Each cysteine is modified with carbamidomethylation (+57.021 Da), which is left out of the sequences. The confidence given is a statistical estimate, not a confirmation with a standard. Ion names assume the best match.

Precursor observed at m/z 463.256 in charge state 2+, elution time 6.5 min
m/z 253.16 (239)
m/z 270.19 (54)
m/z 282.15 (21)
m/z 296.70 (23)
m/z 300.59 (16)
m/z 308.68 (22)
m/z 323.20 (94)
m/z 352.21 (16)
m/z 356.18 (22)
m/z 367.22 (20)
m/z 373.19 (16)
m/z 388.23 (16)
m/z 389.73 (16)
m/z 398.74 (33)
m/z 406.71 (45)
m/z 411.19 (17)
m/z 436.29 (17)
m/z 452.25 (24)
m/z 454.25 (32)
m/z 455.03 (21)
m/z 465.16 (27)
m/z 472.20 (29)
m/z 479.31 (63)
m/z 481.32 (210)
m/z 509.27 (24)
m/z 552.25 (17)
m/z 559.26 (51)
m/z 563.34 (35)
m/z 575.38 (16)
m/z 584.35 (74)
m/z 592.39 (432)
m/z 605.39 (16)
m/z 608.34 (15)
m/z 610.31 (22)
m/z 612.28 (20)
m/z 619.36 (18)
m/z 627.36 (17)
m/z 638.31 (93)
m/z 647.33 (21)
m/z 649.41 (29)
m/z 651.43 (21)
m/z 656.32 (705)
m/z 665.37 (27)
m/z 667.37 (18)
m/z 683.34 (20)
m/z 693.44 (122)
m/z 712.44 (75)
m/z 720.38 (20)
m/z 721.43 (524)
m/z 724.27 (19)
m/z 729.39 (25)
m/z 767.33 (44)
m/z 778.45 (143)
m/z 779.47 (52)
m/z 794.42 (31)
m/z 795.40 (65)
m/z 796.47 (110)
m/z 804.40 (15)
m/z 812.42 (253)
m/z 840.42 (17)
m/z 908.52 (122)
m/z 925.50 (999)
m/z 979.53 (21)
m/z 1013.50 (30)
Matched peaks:
mz,ion
559.26,y5
656.32,y6 +P
812.42,y7 +R
406.71,y7²⁺
270.19,b2 +IR
592.39,b5 +PPK
296.70,b5²⁺
721.43,b6 +E
778.45,b7 +G
389.73,b7²⁺
638.31,y6-H2O
794.42,y7-H2O
795.40,y7-NH3
253.16,b2-NH3
352.21,b6-H2O²⁺
454.25,prec-H2O²⁺
925.50,prec
323.20,int(PPK)
452.25,int(PPKE)
479.31,int(RPPK)
509.27,int(PPKEG)
Proposed sequence: IRPPKEGE
How sure: probable
PTMs: none; Share of listed intensity explained: 72%; Cleavages seen: 6 of 7; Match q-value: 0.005; Taxon: Caulobacter vibrioides; Measured neutral mass: 924.497 Da; Order not shown by the fragments: P4-K5

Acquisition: The proteins underwent trypsin digestion. Instrument | timsTOF Pro.